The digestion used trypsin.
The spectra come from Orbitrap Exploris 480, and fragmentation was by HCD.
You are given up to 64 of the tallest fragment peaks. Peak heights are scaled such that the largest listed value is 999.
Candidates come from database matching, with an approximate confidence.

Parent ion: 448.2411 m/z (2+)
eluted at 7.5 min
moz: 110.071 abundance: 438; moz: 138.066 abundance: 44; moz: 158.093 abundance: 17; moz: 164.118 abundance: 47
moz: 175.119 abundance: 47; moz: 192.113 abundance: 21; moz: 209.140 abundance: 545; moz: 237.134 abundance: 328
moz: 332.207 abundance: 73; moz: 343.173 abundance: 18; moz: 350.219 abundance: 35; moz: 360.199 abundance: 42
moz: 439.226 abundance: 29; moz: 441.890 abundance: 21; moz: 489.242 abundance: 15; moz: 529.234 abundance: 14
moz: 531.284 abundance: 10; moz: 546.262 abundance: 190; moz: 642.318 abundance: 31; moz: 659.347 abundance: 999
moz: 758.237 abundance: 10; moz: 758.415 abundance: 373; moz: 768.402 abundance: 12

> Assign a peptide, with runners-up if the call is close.
HVIGENAR
Confidence: 99%
Alternative assignments: none

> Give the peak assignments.
* 175.12 = y1+
* 360.20 = y3+
* 489.24 = y4+
* 546.26 = y5+
* 659.35 = y6+
* 758.42 = y7+
* 237.13 = b2+
* 350.22 = b3+
* 158.09 = y1-NH3+
* 343.17 = y3-NH3+
* 529.23 = y5-NH3+
* 642.32 = y6-NH3+
* 332.21 = b3-H2O+
* 209.14 = a2+
* 110.07 = Imm-H

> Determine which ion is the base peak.
You are looking at y6+ at m/z 659.347, which corresponds to the last 6 residues (IGENAR), charge 1+.